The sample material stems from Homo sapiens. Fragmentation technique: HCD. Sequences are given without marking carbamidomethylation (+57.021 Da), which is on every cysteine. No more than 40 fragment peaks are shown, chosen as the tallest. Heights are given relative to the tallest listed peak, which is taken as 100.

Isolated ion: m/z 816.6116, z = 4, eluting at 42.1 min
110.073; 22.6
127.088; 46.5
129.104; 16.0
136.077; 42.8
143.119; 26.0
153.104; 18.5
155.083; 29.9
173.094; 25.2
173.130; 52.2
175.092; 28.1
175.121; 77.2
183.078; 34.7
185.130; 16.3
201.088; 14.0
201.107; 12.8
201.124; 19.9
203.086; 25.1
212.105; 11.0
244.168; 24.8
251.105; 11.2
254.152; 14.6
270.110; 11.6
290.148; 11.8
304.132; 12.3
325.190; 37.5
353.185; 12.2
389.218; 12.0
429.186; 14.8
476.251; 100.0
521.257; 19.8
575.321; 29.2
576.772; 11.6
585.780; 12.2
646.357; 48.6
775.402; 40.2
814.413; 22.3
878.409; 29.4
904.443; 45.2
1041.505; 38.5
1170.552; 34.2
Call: AGICYASIAM(ox)ATDYDCWKEHEEAVSVDR
How sure: fairly confident, 90%
Modifications: oxidation on M10; Formula: C138H207N37O49S3; Monoisotopic mass: 3262.4006 Da; Precursor mass error: +5.1 ppm; Share of listed intensity explained: 66%; Species: Homo sapiens; Neutral mass: 3262.417 Da; Order not shown by the fragments: A1-K18
Fragment annotation: 476.251 y4; 175.121 y1; 173.130 int. SI-CO; 646.357 y6; 904.443 y8; 136.077 imm Y; 775.402 y7; 1041.505 y9; 183.078 int. EA-H2O; 1170.552 y10; 155.083 int. AT-H2O; 575.321 y5; 173.094 int. AT; 110.073 imm H; 201.124 int. SI; 521.257 y9(2+); 185.130 int. IA; 201.088 int. EA; 585.780 y10(2+); 389.218 y3; 290.148 y2; 576.772 y10-H2O(2+)